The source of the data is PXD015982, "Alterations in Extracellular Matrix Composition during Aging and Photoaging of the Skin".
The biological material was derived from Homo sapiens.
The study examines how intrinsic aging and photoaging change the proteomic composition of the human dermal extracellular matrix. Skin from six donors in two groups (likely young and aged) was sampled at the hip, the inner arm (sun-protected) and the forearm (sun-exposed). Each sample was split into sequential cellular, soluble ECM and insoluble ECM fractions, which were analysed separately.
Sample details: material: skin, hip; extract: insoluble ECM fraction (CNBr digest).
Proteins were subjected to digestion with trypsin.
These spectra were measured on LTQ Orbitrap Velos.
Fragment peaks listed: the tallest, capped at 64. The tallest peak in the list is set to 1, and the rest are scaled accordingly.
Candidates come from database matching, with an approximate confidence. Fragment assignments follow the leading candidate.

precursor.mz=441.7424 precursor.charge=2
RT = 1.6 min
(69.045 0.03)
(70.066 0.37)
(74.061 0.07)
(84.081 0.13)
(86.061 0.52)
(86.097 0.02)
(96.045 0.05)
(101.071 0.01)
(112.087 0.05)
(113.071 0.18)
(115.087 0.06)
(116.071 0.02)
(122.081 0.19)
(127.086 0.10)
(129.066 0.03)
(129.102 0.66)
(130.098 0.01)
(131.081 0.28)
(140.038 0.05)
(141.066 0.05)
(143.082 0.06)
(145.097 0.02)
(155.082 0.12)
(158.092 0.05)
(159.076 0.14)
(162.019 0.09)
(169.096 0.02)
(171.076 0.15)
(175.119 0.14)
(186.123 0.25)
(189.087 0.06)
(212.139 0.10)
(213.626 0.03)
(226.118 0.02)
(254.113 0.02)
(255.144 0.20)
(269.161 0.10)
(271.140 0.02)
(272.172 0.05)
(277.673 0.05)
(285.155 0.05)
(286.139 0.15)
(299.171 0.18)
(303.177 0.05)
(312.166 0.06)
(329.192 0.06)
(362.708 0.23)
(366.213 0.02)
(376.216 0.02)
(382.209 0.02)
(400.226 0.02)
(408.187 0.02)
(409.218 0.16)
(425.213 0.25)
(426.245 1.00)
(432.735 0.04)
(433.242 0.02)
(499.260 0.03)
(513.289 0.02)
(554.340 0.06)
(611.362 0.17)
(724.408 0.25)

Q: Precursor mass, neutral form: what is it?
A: M = (m/z − 1.00728) × 2 = 881.470 Da.

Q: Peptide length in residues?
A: Residue count: 9.

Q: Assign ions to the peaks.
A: 175.119 -> y1+, 272.172 -> y2+, 329.192 -> y3+, 426.245 -> y4+, 213.626 -> y4++, 554.340 -> y5+, 277.673 -> y5++, 611.362 -> y6+, 724.408 -> y7+, 362.708 -> y7++, 159.076 -> b2+, 158.092 -> y1-NH3+, 255.144 -> y2-NH3+, 312.166 -> y3-NH3+, 409.218 -> y4-NH3+, 269.161 -> y5-NH3++, 141.066 -> b2-H2O+, 254.113 -> b3-H2O+, 131.081 -> a2+, 432.735 -> precursor-H2O++, 127.086 -> internal PG-CO, 143.082 -> internal P(+15.99)G-CO, 155.082 -> internal PG, 171.076 -> internal P(+15.99)G, 186.123 -> internal GK, 299.171 -> internal P(+15.99)GK, 70.066 -> imm(P), 74.061 -> imm(T), 84.081 -> imm(K-NH3), 112.087 -> imm(R-NH3)

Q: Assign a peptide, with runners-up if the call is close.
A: GTP(+15.99)GKPGPR (confidence 90%)